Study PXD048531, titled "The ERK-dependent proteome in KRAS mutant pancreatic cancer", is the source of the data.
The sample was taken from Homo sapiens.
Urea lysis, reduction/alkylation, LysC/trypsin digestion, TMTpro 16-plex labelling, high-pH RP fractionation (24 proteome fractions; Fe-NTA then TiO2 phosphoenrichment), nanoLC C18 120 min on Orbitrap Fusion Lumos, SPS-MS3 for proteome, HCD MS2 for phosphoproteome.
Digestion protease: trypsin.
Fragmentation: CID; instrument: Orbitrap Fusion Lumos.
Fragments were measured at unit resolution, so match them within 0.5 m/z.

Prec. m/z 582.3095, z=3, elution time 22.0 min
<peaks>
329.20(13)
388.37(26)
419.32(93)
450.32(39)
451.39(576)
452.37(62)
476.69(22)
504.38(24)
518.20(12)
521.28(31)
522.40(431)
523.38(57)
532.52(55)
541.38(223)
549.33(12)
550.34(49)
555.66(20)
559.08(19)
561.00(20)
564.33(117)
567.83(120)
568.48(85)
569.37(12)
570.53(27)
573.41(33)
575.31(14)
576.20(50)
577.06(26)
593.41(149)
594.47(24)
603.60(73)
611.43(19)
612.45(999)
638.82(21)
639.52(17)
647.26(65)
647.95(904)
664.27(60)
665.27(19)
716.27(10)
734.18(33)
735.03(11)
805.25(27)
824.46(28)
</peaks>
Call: (tmtpro)-NTGSC(cam)QEAAAK(tmtpro) (secure)
Modifications: a TMTpro tag on the N-terminus, carbamidomethylation on C5 and a TMTpro tag on K11 | Share of listed intensity explained: 77% | Protein match: Serine palmitoyltransferase 2 (SPTLC2, O15270) | Location: 184-194 | Species: Homo sapiens | Precursor neutral mass: 1743.907 Da | Order not shown by the fragments: T2-C5, Q6-A8
Peak annotations:
419.32 b1
451.39 y1
504.38 y2-H2O
522.40 y2
523.38 y2 M+1
541.38 y7++ or b7++
567.83 b8-H2O++
593.41 y3
594.47 y3 M+1
612.45 b9++
638.82 b10-H2O++
647.95 b10++
824.46 b5